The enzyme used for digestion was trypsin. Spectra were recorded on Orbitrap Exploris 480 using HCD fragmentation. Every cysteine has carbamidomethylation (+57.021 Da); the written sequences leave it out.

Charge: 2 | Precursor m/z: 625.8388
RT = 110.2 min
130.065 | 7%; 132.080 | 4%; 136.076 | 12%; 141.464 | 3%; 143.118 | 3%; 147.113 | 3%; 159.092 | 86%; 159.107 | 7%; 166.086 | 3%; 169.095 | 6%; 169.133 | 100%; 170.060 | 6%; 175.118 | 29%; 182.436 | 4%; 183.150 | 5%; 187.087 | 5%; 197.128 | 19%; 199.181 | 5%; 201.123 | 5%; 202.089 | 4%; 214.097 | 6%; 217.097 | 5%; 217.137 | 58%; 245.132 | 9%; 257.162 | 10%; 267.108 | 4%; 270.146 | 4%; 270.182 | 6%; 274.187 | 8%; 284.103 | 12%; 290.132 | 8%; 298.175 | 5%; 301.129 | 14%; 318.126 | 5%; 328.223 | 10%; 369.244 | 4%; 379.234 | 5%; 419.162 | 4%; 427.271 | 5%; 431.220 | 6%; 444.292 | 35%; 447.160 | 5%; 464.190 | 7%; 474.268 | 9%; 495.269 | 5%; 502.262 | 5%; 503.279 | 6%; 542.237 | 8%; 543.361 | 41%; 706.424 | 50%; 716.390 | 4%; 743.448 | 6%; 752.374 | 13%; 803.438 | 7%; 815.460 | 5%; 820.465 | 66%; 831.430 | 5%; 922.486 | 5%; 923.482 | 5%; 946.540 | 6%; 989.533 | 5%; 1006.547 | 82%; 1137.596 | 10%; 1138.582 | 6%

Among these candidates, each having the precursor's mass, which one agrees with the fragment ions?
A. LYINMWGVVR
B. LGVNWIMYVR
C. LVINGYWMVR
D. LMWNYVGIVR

Answer: D
b and y ion matches: 4 for A, 4 for B, 3 for C and 9 for D.

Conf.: 0.99
Peak identities:
m/z 159.092: Imm-W
m/z 1006.547: y8
m/z 820.465: y7
m/z 217.137: a2
m/z 706.424: y6
m/z 543.361: y5
m/z 444.292: y4
m/z 175.118: y1
m/z 301.129: int(WN)
m/z 136.076: Imm-Y
m/z 257.162: y2-NH3
m/z 1137.596: y9
m/z 245.132: b2
m/z 290.132: int(MW-CO)
m/z 274.187: y2
m/z 803.438: y7-NH3
m/z 464.190: int(WNY)
m/z 270.182: int(VGI)
m/z 318.126: int(MW)
m/z 427.271: y4-NH3